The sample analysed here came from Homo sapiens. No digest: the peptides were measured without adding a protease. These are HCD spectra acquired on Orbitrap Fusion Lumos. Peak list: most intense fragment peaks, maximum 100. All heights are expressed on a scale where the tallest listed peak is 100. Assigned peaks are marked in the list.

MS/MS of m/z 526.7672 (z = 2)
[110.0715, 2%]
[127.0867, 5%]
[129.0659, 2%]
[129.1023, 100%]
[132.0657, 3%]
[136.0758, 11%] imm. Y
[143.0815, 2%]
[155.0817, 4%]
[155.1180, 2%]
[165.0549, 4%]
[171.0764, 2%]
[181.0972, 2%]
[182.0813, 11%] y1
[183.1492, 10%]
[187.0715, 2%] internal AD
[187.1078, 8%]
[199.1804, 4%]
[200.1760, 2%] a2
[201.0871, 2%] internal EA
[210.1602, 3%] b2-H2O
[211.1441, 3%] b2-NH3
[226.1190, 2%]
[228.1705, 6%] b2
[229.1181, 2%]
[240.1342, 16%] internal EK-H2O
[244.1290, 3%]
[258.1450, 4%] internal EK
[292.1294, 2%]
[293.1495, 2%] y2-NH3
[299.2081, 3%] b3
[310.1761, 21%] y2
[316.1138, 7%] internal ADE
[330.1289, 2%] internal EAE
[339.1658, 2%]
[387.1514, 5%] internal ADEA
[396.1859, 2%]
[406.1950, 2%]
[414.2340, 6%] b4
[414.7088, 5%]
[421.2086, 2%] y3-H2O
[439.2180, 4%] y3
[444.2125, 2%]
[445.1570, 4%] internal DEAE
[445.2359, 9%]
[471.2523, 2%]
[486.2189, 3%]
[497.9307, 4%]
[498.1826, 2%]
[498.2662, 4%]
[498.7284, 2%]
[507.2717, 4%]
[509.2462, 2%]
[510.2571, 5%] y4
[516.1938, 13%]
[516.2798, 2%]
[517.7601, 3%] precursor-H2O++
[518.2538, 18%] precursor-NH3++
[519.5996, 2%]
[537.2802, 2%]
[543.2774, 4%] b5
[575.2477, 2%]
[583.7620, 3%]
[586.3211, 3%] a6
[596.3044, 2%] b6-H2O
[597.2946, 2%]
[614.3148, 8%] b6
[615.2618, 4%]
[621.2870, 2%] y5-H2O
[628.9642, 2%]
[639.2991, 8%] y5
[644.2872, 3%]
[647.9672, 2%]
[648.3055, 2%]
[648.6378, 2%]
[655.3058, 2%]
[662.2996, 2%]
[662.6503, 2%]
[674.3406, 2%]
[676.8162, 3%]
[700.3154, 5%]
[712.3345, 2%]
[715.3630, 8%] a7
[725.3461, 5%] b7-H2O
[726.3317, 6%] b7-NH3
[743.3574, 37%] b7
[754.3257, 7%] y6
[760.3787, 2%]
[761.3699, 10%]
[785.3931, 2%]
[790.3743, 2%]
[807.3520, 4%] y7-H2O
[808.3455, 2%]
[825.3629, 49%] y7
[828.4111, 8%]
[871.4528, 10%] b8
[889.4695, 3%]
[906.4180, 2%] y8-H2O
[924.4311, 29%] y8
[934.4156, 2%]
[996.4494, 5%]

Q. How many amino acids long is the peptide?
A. 9 residues.

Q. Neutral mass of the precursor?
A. Mass (neutral) 1051.520 Da, computed as (m/z − 1.00728) × 2.

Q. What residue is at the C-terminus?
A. Tyrosine, Y.

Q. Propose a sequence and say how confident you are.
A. KVADEAEKY, probability 99%